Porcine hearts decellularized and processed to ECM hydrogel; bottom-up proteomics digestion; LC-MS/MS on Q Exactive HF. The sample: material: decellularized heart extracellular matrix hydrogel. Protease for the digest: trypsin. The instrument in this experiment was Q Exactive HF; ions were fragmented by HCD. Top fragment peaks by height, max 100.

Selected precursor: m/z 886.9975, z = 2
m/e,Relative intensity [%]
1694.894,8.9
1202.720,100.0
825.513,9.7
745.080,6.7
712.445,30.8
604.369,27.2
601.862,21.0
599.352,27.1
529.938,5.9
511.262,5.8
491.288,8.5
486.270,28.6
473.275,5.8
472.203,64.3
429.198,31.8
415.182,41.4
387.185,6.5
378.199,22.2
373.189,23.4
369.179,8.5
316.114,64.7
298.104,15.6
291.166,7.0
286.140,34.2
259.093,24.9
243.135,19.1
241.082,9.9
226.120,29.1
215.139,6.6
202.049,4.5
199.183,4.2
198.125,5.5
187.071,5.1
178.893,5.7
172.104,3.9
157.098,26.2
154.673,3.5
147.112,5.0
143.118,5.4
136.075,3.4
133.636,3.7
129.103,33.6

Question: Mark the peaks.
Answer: 147.112 (y1) | 291.166 (y3) | 378.199 (y4) | 491.288 (y5) | 604.369 (y6) | 1202.720 (y11) | 601.862 (y11^2) | 157.098 (b1) | 286.140 (b2) | 415.182 (b3) | 472.203 (b4) | 473.275 (y5-18) | 129.103 (a1) | 387.185 (a3) | 187.071 (int(EG)) | 198.125 (int(PQ-28)) | 226.120 (int(PQ)) | 241.082 (int(EE-18)) | 259.093 (int(EE)) | 298.104 (int(EEG-18)) | 316.114 (int(EEG)) | 373.189 (int(PQF)) | 486.270 (int(PQFL)) | 712.445 (int(PQFLIL))

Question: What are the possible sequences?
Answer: [Carbamyl]-IEEGVPQFLILISSGK (90%)

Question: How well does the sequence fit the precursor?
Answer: The m/z should be 886.9933 in theory, so the error is +4.8 ppm.

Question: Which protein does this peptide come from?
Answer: Collagen alpha-3(VI) chain (COL6A3, A0A8D0XST9), residues 1331 to 1346 (shared; other genes: 90).